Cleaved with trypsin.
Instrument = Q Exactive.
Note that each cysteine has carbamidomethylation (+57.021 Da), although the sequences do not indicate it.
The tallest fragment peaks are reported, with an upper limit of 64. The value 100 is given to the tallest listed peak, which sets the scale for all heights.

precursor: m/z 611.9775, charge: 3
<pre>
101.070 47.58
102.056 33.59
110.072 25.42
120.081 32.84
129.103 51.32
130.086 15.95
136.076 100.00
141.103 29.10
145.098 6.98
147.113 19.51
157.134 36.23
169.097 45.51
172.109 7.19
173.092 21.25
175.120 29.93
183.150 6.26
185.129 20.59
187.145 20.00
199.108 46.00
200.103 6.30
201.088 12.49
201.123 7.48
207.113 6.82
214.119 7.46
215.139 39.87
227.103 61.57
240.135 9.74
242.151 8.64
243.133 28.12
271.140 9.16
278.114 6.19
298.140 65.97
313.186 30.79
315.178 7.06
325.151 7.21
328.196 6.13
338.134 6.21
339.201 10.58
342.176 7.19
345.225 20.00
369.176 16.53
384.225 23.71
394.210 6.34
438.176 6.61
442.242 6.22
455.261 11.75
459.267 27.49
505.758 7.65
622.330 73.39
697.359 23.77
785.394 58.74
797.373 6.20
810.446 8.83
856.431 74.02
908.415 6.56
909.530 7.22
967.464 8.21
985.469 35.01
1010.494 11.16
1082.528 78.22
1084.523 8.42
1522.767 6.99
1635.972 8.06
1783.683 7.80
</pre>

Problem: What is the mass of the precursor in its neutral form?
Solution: Neutral mass: 1832.911 Da; formula: (m/z − 1.00728) × 3.

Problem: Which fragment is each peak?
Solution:
136.08,Imm-Y
1082.53,y9
856.43,y7
622.33,y5
298.14,PAE internal
227.10,EP internal
785.39,y6
101.07,Imm-Q
199.11,EP-CO internal
169.10,AP internal
157.13,a2
985.47,y8
102.06,Imm-E
313.19,b3
175.12,y1
141.10,AP-CO internal
459.27,y4
384.23,b4
173.09,AE-CO internal
185.13,b2
345.23,y3
369.18,APAE internal
201.09,AE internal
455.26,b5
240.14,AAP internal
271.14,QAA internal
242.15,LQ internal
967.46,y8-H2O
172.11,QA-CO internal
200.10,QA internal
442.24,y4-NH3
278.11,YN internal
328.20,y3-NH3

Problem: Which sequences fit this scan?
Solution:
* ALQAAPAEPEAYYNLGR | near certain